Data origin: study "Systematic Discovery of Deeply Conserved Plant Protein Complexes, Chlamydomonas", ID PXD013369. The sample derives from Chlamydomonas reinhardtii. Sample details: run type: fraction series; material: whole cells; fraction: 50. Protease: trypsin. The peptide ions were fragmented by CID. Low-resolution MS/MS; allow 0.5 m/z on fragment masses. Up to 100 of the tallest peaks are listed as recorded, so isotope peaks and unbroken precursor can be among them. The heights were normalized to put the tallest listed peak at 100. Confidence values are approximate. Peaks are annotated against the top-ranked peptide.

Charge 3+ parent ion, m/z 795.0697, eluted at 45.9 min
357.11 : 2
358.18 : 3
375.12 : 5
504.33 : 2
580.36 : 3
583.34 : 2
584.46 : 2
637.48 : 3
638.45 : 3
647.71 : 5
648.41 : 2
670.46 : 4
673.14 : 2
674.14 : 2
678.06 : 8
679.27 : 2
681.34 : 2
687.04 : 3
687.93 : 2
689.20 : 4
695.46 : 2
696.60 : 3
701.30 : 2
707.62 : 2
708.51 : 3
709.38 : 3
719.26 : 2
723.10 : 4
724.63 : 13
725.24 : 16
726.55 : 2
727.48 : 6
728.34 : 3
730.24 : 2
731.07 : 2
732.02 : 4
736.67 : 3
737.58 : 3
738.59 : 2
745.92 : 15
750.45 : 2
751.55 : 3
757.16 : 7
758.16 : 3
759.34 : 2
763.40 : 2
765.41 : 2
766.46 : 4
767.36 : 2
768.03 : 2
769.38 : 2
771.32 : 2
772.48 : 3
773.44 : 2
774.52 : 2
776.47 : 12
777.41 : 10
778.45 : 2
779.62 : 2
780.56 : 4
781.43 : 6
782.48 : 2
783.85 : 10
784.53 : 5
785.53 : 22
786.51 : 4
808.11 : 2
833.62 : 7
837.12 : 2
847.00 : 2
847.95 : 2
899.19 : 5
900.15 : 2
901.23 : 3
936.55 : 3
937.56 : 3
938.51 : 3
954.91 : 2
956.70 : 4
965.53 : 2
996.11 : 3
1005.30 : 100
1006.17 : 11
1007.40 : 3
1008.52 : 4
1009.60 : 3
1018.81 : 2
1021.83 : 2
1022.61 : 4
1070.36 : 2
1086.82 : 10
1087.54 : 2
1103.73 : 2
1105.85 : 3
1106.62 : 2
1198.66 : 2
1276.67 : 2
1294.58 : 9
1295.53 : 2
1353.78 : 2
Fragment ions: 689.20 y9, 783.85 y19++, 833.62 y20++ +V, 1005.30 y23++ +PDM, 1086.82 y24++ +Y, 724.63 y24+++, 375.12 b3 +NPY, 785.53 y11-H2O, 357.11 b3-H2O, 358.18 b3-NH3, 786.51 y11-H2O M+1
Top hit: NPYPDMVLVRPLGGAGGGGAGGGASR
P(correct): 0.99
Other possibilities: none
Formula: C101H163N33O32S
Calculated monoisotopic mass: 2382.1863 Da
Precursor error: +0.4 ppm
Explained intensity: 37%
Backbone bonds with an ion: 5 of 25
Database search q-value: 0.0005
Species: Chlamydomonas reinhardtii
Measured neutral mass: 2382.187 Da
Order not fixed by the main ion series: N1-P2, P4-M6, L8-G17, G18-R26